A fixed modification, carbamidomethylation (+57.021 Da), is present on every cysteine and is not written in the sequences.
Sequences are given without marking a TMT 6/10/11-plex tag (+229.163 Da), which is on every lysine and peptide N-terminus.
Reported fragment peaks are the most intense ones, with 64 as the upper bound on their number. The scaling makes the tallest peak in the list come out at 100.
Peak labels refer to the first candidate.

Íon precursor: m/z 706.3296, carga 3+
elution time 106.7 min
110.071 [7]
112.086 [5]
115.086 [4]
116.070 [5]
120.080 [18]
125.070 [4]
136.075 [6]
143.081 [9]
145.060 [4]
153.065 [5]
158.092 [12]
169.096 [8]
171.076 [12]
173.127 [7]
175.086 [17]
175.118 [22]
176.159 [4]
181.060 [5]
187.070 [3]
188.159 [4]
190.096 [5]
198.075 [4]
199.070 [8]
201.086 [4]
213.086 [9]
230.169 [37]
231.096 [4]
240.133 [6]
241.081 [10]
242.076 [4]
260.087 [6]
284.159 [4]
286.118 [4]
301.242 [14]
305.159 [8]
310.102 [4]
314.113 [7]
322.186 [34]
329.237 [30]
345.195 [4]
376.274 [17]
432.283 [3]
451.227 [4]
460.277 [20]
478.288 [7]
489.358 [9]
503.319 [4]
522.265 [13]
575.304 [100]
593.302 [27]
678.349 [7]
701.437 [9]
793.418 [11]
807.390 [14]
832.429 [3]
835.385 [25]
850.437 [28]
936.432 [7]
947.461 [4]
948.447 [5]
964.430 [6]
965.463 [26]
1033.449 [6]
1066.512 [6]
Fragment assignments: {"y1 +R": 175.118, "y2 +F": 322.186, "y3 +E": 451.227, "y4 +A": 522.265, "y5 +A": 593.302, "y7 +SL": 793.418, "y8 +G": 850.437, "y9 +N(deam)": 965.463, "y10 +T": 1066.512, "b1 +V": 329.237, "b2 +M": 460.277, "b3 +N(deam)": 575.304, "b5 +ME": 835.385, "b6 +E": 964.430, "y1-NH3": 158.092, "y2-NH3": 305.159, "y8-H2O": 832.429, "y9-H2O": 947.461, "y9-NH3": 948.447, "b7-H2O": 1033.449, "a1": 301.242, "a2": 432.283, "a5": 807.390, "a6": 936.432, "AA-CO internal": 115.086, "AA internal": 143.081, "GS internal": 145.060, "AE internal": 201.086, "N(deam)GS-H2O internal": 242.076, "N(deam)GS internal": 260.087, "imm(R-NH3)": 112.086, "imm(F)": 120.080, "tag ion": 230.169}
Best match: VMN(deam)MEESTN(deam)GSLAAEFR (firm, 99%)
PTMs: deamidation on N3 and deamidation on N9
Chemical formula: C85[13C]4H142N21[15N]O33S2
Theoretical neutral mass: 2115.9656 Da
Error: +0.7 ppm
Backbone bonds with an ion: 14 of 16
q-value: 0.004
Protein: Signal transducer and activator of transcription 1-alpha/beta (STAT1, P42224)
Order not shown by the fragments: M4-E5, S11-L12

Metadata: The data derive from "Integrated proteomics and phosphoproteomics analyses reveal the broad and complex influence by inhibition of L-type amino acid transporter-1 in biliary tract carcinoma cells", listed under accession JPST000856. The sample was taken from Homo sapiens. Digestion of the proteins employed trypsin. Spectrometer: Q Exactive.